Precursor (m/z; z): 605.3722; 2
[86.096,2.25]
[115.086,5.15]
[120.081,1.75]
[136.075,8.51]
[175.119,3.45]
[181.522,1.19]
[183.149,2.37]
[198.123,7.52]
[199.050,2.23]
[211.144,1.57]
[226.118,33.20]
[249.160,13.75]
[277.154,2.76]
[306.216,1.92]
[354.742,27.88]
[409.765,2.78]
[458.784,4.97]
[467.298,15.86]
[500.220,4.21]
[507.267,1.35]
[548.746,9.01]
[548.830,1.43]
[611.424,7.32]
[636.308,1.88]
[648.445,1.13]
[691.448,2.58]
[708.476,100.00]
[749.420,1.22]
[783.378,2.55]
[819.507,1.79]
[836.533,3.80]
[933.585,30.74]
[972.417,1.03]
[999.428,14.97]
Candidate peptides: {"LYPQPPLLIR": "99%"}
Modifications: none
Calculated mass: 1208.7281 Da
Share of listed intensity explained: 84%
Bond coverage: 6 of 9
Observed mass: 1208.730 Da
Residues whose order the peaks leave open: P6-I9
Ions assigned: 86.096 = imm L/I | 136.075 = imm Y | 175.119 = y1 | 183.149 = int(PL-CO) | 198.123 = int(PQ-CO) | 211.144 = int(PL) | 226.118 = int(PQ) | 249.160 = a2 | 277.154 = b2 | 306.216 = y5++ | 354.742 = y6++ | 458.784 = y8-NH3++ | 467.298 = y8++ | 548.830 = y9++ | 611.424 = y5 | 691.448 = y6-NH3 | 708.476 = y6 | 819.507 = y7-NH3 | 836.533 = y7 | 933.585 = y8

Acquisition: The specimen is from Lathyrus oleraceus. Sample details: material: chloroplast membrane fraction; extract: sucrose gradient membrane fraction, in-gel tryptic digest. The protease used was trypsin. Recorded on Orbitrap Eclipse.